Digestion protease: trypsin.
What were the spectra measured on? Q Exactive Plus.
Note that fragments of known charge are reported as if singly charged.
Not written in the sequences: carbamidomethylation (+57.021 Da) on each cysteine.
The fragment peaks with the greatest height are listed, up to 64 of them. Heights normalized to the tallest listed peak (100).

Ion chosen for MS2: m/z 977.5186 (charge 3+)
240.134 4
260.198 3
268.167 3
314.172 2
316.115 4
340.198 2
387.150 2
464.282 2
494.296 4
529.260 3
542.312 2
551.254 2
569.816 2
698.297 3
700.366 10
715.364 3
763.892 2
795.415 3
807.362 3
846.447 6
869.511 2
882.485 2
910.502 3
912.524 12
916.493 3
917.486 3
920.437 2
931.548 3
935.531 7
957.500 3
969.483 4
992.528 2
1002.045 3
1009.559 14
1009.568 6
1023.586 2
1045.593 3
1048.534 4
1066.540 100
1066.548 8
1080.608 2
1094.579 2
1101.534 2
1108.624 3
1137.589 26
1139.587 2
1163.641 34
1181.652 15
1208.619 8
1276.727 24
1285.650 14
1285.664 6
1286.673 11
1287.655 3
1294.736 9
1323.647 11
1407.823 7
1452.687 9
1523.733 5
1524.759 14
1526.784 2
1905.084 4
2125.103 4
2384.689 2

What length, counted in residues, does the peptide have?
It has 28 residues.

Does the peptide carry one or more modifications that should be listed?
Reportable modification: yes; carbamylation on K6.

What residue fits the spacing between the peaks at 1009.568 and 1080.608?
The residue mass of alanine (A) is 71.037, which matches the gap of 71.040.

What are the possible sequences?
LAESQK[+43.0058]PLVATLLAEDAAPSSTAEAYLK
Confidence: 0.90
Alternatives: none found

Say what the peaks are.
240.134 = internal-AAP | 260.198 = y2 | 314.172 = b3 | 316.115 = internal-AED | 387.150 = internal-AEDA | 494.296 = y4 | 529.260 = b5 | 700.366 = b6 | 795.415 = y7 | 910.502 = b8 | 969.483 = y9 | 1009.568 = b9 | 1048.534 = y10-H2O | 1066.540 = y10 | 1080.608 = b10 | 1137.589 = y11 | 1163.641 = b11-H2O | 1181.652 = b11 | 1208.619 = y12 | 1276.727 = b12-H2O | 1294.736 = b12 | 1323.647 = y13 | 1407.823 = b13 | 1452.687 = y14 | 1523.733 = y15

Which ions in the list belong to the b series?
b3, b5, b6, b8, b9, b10, b11, b12 and b13.

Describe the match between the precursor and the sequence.
Calculated m/z 977.5168 implies an error of +1.9 ppm.